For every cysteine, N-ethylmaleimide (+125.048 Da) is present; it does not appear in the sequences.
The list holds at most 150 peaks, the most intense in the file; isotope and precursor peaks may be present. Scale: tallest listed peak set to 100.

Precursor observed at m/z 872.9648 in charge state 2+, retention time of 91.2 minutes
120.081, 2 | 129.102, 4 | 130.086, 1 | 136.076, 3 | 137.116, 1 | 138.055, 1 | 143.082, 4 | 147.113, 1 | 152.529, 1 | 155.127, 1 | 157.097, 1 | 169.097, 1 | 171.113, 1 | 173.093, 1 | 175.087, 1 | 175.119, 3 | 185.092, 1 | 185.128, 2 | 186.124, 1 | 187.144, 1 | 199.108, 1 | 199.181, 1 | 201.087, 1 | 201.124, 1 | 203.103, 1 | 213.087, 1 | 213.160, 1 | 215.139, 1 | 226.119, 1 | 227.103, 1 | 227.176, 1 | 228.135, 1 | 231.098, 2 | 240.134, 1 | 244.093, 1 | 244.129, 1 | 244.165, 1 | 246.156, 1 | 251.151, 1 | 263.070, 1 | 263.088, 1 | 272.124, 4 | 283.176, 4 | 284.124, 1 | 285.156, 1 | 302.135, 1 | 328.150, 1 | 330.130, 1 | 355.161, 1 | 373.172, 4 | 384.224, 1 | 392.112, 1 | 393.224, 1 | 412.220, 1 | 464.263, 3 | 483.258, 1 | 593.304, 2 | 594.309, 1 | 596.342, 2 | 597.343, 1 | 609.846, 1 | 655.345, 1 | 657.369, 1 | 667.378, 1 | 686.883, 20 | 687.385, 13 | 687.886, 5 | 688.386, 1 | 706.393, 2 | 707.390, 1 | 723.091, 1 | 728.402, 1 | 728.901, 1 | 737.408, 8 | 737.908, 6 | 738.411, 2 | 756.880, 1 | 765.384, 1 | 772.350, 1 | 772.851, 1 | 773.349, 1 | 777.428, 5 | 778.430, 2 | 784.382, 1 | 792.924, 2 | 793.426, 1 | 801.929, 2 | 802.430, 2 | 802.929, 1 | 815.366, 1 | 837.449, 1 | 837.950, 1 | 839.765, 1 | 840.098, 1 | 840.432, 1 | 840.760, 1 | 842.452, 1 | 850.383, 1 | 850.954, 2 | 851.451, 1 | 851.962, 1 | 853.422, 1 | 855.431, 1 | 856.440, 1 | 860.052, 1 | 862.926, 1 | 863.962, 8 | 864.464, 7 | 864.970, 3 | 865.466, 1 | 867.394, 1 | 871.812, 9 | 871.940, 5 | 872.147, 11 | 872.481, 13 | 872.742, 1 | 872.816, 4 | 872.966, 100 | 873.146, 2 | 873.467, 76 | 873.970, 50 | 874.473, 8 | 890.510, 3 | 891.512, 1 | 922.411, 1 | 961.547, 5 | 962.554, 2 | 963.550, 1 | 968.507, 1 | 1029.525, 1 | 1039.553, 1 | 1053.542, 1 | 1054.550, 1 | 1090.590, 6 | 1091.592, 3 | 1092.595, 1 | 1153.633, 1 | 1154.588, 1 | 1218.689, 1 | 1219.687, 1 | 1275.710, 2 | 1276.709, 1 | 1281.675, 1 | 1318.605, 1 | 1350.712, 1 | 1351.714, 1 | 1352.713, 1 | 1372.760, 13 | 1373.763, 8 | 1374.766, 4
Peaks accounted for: p++ = 872.966 | p++ M+1 = 873.467 | p++ M+2 = 873.970 | y13++ = 686.883 | y13 = 1372.760 | y13++ M+1 = 687.385 | y14++ = 737.408 | y13 M+1 = 1373.763 | p-H2O++ = 863.962 | p++ M+3 = 874.473 | p-H2O++ M+1 = 864.464 | y14++ M+1 = 737.908 | y10 = 1090.590 | y7 = 777.428 | y13++ M+2 = 687.886 | y9 = 961.547 | b3 = 272.124 | int. PGK = 283.176 | b4 = 373.172 | y13 M+2 = 1374.766 | b2 = 143.082 | y10 M+1 = 1091.592 | p-H2O++ M+2 = 864.970 | y1 = 175.119 | y8 = 890.510 | y4 = 464.263 | int. PGKEAI = 596.342 | y12 = 1275.710 | int. ET = 231.098 | y5 = 593.304 | y14++ M+2 = 738.411 | y7 M+1 = 778.430 | y9 M+1 = 962.554 | y15++ M+1 = 802.430 | y6 = 706.393 | int. AI = 185.128 | immonium F = 120.081 | y15-H2O++ = 792.924 | y15++ = 801.929 | int. ETP = 328.150 | y12 M+1 = 1276.709 | b8 = 784.382 | b10 = 968.507 | b4-H2O = 355.161 | int. PGKEA = 483.258 | p-H2O++ M+3 = 865.466 | int. ET-H2O = 213.087 | int. AE = 201.087 | int. AET = 302.135 | int. PGKE = 412.220 | y11++ = 609.846 | y15-H2O++ M+1 = 793.426 | y16++ = 837.449 | y10 M+2 = 1092.595 | y8 M+1 = 891.512 | y11 = 1218.689 | int. AET-H2O = 284.124 | y16++ M+1 = 837.950 | int. TP = 199.108 | y5 M+1 = 594.309 | int. TPGK = 384.224 | y14-H2O++ = 728.402 | y13++ M+3 = 688.386 | y11 M+1 = 1219.687 | y3 = 393.224 | int. GK = 186.124 | int. PGKEAI M+1 = 597.343 | y15++ M+2 = 802.929 | b13 = 1281.675 | int. ET-CO = 203.103 | y2 = 246.156 | int. TP-CO = 171.113 | a3 = 244.129 | y14-H2O++ M+1 = 728.901 | y9 M+2 = 963.550 | int. AE-CO = 173.093 | b7 = 655.345 | y6 M+1 = 707.390
Suggested sequence: AAETPGKEAIAIEAFAR - confident, 99%
Modifications: none; Elemental formula: C77H125N21O25; Calculated monoisotopic mass: 1743.9155 Da; Error: -0.3 ppm; Intensity explained: 81%; Cleavages seen: 16 of 16; Order not fixed by the main ion series: none

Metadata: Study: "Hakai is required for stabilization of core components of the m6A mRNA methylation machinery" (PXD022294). The sample originates from Drosophila melanogaster. The sample: strain: S2R+; material: cells; silac mix: Hakai knockdown (heavy) vs lacZ control knockdown (light), forward. Digested with trypsin. How were the spectra acquired? On Q Exactive Plus, using HCD.